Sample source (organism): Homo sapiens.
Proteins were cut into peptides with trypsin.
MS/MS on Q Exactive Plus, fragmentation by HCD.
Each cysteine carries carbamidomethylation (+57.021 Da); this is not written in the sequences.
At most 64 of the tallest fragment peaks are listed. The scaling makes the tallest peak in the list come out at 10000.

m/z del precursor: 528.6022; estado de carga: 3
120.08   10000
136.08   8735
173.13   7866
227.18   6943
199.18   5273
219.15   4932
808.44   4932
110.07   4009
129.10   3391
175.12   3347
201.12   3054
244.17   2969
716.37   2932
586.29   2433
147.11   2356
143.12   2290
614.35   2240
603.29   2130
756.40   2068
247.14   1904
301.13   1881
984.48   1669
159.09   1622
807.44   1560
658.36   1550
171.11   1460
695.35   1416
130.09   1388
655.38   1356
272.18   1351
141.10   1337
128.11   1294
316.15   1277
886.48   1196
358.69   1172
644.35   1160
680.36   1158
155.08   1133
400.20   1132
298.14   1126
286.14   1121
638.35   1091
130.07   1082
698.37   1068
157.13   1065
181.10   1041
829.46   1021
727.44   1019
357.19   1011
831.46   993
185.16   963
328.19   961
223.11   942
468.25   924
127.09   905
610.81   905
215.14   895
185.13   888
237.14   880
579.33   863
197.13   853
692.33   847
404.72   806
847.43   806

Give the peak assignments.
- Imm-H, 110.07
- Imm-Y, 136.08
- Imm-W, 159.09
- a2, 173.13
- y1, 175.12
- b2, 201.12
- y5^2, 358.69
- YHV internal, 400.20
- y9^2, 610.81
- y10^2, 692.33
- y5, 716.37
- y6, 847.43
- y7, 984.48

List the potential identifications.
SLYHVHMQNWLR 0.99

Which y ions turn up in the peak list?
y1, y5, y6, y7, y9 and y10.

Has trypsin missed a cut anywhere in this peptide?
Missed sites: 0.

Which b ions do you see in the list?
b2.

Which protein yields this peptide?
Heparan sulfate glucosamine 3-O-sulfotransferase 1 (HS3ST1, O14792), residues 194 to 205.